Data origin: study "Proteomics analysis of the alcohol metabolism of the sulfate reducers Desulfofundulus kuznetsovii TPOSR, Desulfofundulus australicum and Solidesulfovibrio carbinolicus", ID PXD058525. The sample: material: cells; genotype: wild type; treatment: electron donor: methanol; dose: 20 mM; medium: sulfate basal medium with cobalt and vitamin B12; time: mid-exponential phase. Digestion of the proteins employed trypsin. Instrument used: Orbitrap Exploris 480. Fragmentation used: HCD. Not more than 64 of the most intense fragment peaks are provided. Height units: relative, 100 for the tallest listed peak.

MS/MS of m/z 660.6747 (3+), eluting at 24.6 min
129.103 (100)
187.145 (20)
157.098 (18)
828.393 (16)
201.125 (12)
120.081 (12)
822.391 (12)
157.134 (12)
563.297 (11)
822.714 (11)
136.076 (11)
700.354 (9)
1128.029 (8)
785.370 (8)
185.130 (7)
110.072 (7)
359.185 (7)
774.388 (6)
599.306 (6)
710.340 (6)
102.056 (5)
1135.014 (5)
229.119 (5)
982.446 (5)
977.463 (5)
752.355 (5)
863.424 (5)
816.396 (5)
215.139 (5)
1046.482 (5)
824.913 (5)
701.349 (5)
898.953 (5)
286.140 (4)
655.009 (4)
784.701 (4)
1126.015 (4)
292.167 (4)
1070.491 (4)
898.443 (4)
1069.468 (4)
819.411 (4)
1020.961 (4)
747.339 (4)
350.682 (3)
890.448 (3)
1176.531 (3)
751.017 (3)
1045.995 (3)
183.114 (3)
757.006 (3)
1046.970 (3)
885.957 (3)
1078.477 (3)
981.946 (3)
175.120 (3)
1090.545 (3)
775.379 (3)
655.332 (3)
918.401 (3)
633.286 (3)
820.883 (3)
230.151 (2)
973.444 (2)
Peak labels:
- y1 +R, 175.120
- y4 +SVW[+15.9949], 563.297
- y5 +H, 700.354
- y5++, 350.682
- y6 +Y, 863.424
- y7 +N, 977.463
- y8 +L, 1090.545
- y11++ +EEA, 710.340
- y12++ +K, 774.388
- y13++ +T, 824.913
- y14++ +F, 898.443
- b2 +AL, 185.130
- y2-H2O, 359.185
- y13-NH3++, 816.396
- a2, 157.134
- Imm-E, 102.056
- Imm-H, 110.072
- Imm-F, 120.081
- Imm-Y, 136.076
Call: ALFTKEEALNYHSVW[+15.9949]R
Conf.: moderate, 70%
Other contenders: other (very weak, 30%)
Observed mass: 1979.002 Da